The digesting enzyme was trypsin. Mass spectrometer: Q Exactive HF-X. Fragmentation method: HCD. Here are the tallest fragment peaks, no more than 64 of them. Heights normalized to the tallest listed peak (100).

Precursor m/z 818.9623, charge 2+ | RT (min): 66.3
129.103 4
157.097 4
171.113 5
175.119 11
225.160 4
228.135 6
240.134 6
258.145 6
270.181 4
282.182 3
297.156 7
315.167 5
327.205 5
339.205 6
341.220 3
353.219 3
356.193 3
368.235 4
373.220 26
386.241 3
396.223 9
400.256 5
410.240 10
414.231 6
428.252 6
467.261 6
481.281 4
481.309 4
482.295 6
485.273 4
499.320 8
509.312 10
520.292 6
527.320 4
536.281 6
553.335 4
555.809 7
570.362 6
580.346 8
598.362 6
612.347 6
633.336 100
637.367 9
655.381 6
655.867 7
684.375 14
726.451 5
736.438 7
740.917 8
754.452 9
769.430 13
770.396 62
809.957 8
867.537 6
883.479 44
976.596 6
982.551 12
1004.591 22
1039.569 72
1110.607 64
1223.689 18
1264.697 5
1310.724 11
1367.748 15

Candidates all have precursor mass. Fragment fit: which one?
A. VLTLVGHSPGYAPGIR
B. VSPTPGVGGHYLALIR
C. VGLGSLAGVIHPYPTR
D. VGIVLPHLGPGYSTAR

C - VGLGSLAGVIHPYPTR. b and y ions with a match: 3 for A, 2 for B, 30 for C and 7 for D.

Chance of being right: 0.99
Fragment assignments:
175.119 → y1
373.220 → y3
536.281 → y4
633.336 → y5
770.396 → y6
883.479 → y7
982.551 → y8
1039.569 → y9
520.292 → y9^2+
1110.607 → y10
555.809 → y10^2+
1223.689 → y11
612.347 → y11^2+
1310.724 → y12
655.867 → y12^2+
1367.748 → y13
684.375 → y13^2+
740.917 → y14^2+
769.430 → y15^2+
157.097 → b2
270.181 → b3
327.205 → b4
414.231 → b5
527.320 → b6
598.362 → b7
655.381 → b8
754.452 → b9
867.537 → b10
1004.591 → b11
1264.697 → b13
356.193 → y3-NH3
396.223 → b5-H2O
509.312 → b6-H2O
580.346 → b7-H2O
637.367 → b8-H2O
736.438 → b9-H2O
129.103 → a2
386.241 → a5
570.362 → a7
726.451 → a9
976.596 → a11
809.957 → prec-H2O^2+
171.113 → internal GL
228.135 → internal GLG
240.134 → internal LGS-H2O
258.145 → internal LGS
315.167 → internal GLGS
341.220 → internal LAGV